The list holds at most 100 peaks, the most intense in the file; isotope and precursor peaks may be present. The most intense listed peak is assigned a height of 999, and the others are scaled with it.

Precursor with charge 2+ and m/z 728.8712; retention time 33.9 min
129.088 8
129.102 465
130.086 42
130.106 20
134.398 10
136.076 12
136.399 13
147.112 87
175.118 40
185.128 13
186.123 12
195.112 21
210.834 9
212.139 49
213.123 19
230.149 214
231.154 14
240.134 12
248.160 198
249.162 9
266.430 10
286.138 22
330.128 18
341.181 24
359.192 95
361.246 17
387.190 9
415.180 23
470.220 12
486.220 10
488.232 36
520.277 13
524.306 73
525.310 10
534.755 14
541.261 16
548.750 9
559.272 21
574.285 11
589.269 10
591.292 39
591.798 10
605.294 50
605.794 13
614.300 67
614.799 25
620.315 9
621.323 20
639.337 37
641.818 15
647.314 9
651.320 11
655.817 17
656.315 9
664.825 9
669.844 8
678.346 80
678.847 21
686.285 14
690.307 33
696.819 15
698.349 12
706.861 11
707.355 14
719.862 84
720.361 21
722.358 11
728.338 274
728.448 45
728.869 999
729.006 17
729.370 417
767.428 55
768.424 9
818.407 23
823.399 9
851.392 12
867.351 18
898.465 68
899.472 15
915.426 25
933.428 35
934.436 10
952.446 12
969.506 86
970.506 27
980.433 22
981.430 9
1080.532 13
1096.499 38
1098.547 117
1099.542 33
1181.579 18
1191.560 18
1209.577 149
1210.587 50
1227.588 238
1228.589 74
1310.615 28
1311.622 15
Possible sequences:
1. TKEEAMKDYITK - high
Chemical formula: C63H105N15O22S | Error: -0.1 ppm | Share of listed intensity explained: 84% | Bonds covered: 11 of 11 | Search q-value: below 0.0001 | Residues whose order the peaks leave open: none
Peak identities:
129.102 → y1-H2O
130.086 → y1-NH3
130.106 → y1-H2O M+1
136.076 → imm Y
147.112 → y1
212.139 → b2-H2O
213.123 → b2-NH3
230.149 → b2
231.154 → b2 M+1
248.160 → y2
249.162 → y2 M+1
330.128 → internal EEA
341.181 → b3-H2O
359.192 → b3
361.246 → y3
470.220 → b4-H2O
488.232 → b4
520.277 → internal KDYI
524.306 → y4
525.310 → y4 M+1
541.261 → b5-H2O
548.750 → b9^2
559.272 → b5
605.294 → b10^2
605.794 → b10^2 M+1
614.300 → y10^2
614.799 → y10^2 M+1
621.323 → y5-H2O
639.337 → y5
655.817 → b11^2
656.315 → b11^2 M+1
678.346 → y11^2
678.847 → y11^2 M+1
690.307 → b6
719.862 → parent-H2O^2
720.361 → parent-H2O^2 M+1
728.869 → parent^2
729.370 → parent^2 M+1
767.428 → y6
768.424 → y6 M+1
818.407 → b7
898.465 → y7
899.472 → y7 M+1
915.426 → b8-H2O
933.428 → b8
934.436 → b8 M+1
969.506 → y8
970.506 → y8 M+1
1080.532 → y9-H2O
1096.499 → b9
1098.547 → y9
1099.542 → y9 M+1
1181.579 → a10
1191.560 → b10-H2O
1209.577 → b10
1210.587 → b10 M+1
1227.588 → y10
1228.589 → y10 M+1
1310.615 → b11
1311.622 → b11 M+1

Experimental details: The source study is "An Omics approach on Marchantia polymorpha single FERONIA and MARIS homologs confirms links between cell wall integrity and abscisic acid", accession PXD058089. Origin (species): Marchantia polymorpha. Peptides were produced with trypsin as the protease. MS2 spectra: HCD, acquired on Q Exactive Plus.